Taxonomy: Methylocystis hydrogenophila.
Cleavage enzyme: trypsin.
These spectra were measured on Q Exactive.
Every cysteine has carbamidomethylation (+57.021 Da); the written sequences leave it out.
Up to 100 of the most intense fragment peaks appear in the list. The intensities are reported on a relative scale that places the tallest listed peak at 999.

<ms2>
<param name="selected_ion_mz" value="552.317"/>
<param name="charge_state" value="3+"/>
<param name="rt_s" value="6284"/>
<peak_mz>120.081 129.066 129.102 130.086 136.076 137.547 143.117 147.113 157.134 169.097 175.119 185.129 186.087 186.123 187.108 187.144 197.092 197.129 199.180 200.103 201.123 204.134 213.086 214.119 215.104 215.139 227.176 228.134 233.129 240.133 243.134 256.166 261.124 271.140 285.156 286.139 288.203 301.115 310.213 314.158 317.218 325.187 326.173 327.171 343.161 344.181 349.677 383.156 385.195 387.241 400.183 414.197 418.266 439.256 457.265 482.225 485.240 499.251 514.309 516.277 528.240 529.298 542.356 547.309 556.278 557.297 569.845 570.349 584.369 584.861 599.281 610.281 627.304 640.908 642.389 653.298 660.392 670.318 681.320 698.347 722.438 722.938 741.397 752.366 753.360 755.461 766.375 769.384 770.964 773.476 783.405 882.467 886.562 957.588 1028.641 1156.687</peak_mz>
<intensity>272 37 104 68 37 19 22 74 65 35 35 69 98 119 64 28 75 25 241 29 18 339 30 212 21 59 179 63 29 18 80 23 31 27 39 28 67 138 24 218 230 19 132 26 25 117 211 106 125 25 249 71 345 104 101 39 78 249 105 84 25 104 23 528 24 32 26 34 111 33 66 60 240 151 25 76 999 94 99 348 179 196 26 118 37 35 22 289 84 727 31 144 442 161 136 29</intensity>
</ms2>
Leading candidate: VNADVQAALLLETLGK
Est. probability: 0.60
Alternatives: VNADVQAALILETIGK [0.35]
What each peak is (first sequence): 129.102 (y1-H2O+), 130.086 (y1-NH3+), 147.113 (y1+), 157.134 (int AL-CO), 185.129 (int AL), 186.087 (int NA), 186.123 (a2+), 187.108 (y2-NH3+), 187.144 (int TL-CO), 197.092 (b2-NH3+), 197.129 (int TL-H2O), 199.180 (int LL-CO), 200.103 (int QA), 201.123 (y4-NH3++), 204.134 (y2+), 214.119 (b2+), 215.104 (int DV), 215.139 (int TL), 227.176 (int LL), 228.134 (int VQ), 243.134 (int LE), 256.166 (int AAL), 271.140 (int QAA), 285.156 (b3+), 286.139 (int ADV), 301.115 (int NAD), 317.218 (y3+), 326.173 (int LET-H2O), 343.161 (int DVQ), 344.181 (int LET), 383.156 (b4-NH3+), 387.241 (y7++), 400.183 (b4+), 414.197 (int ADVQ), 418.266 (y4+), 457.265 (int LLET), 482.225 (b5-NH3+), 499.251 (b5+), 529.298 (y5-H2O+), 547.309 (y5+), 569.845 (y11-H2O++), 570.349 (y11-H2O++ iso1), 610.281 (b6-NH3+), 627.304 (b6+), 660.392 (y6+), 681.320 (b7-NH3+), 698.347 (b7+), 755.461 (y7-H2O+), 769.384 (b8+), 773.476 (y7+), 882.467 (b9+), 886.562 (y8+), 1028.641 (y10+), 1156.687 (y11+)